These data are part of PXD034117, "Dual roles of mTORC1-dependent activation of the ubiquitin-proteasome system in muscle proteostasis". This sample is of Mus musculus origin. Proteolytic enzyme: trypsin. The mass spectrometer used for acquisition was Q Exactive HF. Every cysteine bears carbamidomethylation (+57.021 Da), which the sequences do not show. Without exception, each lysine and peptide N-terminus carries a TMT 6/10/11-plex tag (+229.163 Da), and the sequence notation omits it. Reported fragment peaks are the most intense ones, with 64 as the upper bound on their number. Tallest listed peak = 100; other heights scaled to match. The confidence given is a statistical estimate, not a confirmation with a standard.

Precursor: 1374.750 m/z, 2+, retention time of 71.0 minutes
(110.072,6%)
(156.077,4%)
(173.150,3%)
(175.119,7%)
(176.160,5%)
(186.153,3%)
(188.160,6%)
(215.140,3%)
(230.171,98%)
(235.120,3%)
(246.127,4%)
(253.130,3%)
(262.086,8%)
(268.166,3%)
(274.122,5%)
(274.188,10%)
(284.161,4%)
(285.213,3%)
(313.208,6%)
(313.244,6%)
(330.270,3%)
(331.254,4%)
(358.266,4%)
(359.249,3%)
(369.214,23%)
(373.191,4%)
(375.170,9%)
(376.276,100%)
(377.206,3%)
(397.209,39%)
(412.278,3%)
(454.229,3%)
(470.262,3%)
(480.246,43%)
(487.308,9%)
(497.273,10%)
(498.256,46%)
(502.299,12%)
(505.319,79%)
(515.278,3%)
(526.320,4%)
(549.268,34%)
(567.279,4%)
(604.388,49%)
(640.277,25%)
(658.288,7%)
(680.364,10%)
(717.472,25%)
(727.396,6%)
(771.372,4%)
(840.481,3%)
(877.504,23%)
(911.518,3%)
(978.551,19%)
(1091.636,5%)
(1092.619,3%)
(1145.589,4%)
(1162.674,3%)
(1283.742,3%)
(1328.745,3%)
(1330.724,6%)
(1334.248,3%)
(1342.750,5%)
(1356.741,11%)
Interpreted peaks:
175.119 y1
230.171 cleaved tag
274.188 y2
377.206 b1
412.278 b2-CH4SO
502.299 y4
526.320 b3-CH4SO
727.396 b5-CH4SO
840.481 b6-CH4SO
911.518 b7-CH4SO
1342.750 p-CH4SO++
Possible identities:
1) M[Oxidation]VNSNLASVEELKEIDVEVR - 0.60
Neutral mass: 2747.485 Da